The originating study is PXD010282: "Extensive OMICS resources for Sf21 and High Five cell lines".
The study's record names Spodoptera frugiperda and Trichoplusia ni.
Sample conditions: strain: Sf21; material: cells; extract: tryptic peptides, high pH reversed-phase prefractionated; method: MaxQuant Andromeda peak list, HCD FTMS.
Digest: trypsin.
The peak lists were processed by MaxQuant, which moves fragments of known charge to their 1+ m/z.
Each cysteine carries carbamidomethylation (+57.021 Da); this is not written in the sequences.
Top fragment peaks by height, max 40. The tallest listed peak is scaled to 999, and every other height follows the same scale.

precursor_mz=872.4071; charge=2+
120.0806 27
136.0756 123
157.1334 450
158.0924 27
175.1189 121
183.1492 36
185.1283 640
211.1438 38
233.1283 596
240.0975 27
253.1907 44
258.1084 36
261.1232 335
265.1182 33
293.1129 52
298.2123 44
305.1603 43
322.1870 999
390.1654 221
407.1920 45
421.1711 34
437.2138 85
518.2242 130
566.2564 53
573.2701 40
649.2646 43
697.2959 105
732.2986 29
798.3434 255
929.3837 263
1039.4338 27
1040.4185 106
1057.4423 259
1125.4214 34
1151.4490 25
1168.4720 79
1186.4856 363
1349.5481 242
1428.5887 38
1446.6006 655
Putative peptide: ALLPYEQMTMEDFR [99%]
PTMs: none; Molecular formula: C77H118N18O24S2; Precursor error: -0.6 ppm; Cleavages seen: 12 of 13; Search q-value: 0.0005; Protein: ATP synthase subunit d, mitochondrial (LOC118272318, A0A2H1W3Y3); Protein positions: 123-136; Taxon: Spodoptera frugiperda; Observed mass: 1742.800 Da; Order not fixed by the main ion series: A1-L2
Fragment annotation:
y(2) 322.1870
y(11) 1446.6006
b(2) 185.1283
PY-CO internal 233.1283
a(2) 157.1334
y(9) 1186.4856
PY internal 261.1232
y(7) 929.3837
y(8) 1057.4423
y(6) 798.3434
y(10) 1349.5481
PYE internal 390.1654
PYEQ internal 518.2242
Imm-Y 136.0756
y(1) 175.1189
y(8)-NH3 1040.4185
y(5) 697.2959
y(3) 437.2138
y(9)-H2O 1168.4720
y(4) 566.2564
YE internal 293.1129
b(3) 298.2123
y(2)-NH3 305.1603
PYEQM internal 649.2646
LP internal 211.1438
y(11)-H2O 1428.5887
EQ internal 258.1084
LP-CO internal 183.1492
YEQ internal 421.1711
YE-CO internal 265.1182
Imm-F 120.0806
EQ-H2O internal 240.0975
y(1)-NH3 158.0924
y(8)-H2O 1039.4338